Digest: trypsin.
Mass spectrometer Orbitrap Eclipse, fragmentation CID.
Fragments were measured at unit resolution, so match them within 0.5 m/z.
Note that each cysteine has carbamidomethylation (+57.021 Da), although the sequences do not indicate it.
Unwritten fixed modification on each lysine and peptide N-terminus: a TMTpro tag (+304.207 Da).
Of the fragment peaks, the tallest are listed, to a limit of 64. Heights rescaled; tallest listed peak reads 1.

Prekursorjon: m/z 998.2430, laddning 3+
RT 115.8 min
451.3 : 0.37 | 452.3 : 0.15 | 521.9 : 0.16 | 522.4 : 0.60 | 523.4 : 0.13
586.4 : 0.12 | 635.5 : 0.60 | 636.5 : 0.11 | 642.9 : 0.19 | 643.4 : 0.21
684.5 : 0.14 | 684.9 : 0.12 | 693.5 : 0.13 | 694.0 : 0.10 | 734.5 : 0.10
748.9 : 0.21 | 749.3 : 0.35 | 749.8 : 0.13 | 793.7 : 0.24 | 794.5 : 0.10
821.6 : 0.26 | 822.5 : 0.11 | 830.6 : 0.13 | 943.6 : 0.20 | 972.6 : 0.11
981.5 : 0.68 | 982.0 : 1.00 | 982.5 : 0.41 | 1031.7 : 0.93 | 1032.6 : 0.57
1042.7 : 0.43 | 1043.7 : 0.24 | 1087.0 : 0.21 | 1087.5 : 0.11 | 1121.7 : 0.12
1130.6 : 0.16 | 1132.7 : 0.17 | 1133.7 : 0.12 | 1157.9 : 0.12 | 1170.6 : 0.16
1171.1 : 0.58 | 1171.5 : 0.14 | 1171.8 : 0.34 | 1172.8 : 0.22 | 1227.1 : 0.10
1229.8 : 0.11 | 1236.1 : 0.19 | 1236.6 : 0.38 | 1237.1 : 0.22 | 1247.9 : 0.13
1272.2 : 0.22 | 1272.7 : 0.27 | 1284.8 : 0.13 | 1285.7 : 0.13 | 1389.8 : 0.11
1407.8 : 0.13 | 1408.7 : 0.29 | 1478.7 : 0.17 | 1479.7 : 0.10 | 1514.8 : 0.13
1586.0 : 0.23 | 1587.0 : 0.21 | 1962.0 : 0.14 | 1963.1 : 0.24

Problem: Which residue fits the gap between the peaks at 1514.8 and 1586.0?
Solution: The gap amounts to 71.2; the matching residue is alanine (A) at residue mass 71.0.

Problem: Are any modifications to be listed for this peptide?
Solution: Modifications to report: none.

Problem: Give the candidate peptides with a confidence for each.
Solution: ILEVALVELTEACDTPLSVIAK
Match confidence: 99%

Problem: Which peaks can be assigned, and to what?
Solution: 451.3 = y1+; 452.3 = y1+ isotope; 521.9 = b7++; 522.4 = y2+; 523.4 = y2+ isotope; 586.4 = b8++; 635.5 = y3+; 636.5 = y3+ isotope; 642.9 = b9++; 693.5 = b10++; 734.5 = y4+; 749.3 = b11-H2O++; 793.7 = b12++; 821.6 = y5+; 822.5 = y5+ isotope; 830.6 = b5+; 943.6 = b6+; 972.6 = b15-H2O++; 981.5 = b15++; 1031.7 = y7+; 1032.6 = y7+ isotope; 1042.7 = b7+; 1043.7 = b7+ isotope; 1087.0 = b17++; 1130.6 = b18++; 1132.7 = y8+; 1133.7 = y8+ isotope; 1229.8 = y9-H2O+; 1236.6 = b20++; 1247.9 = y9+; 1272.2 = b21++; 1284.8 = b9+; 1285.7 = b9+ isotope; 1389.8 = y10-H2O+; 1407.8 = y10+; 1478.7 = y11+; 1479.7 = y11+ isotope; 1514.8 = b11+; 1586.0 = b12+; 1587.0 = b12+ isotope; 1962.0 = b15+

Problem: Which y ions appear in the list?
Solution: y1, y2, y3, y4, y5, y7, y8, y9, y10 and y11.

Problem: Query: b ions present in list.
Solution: b5, b6, b7, b8, b9, b10, b11, b12, b15, b17, b18, b20 and b21.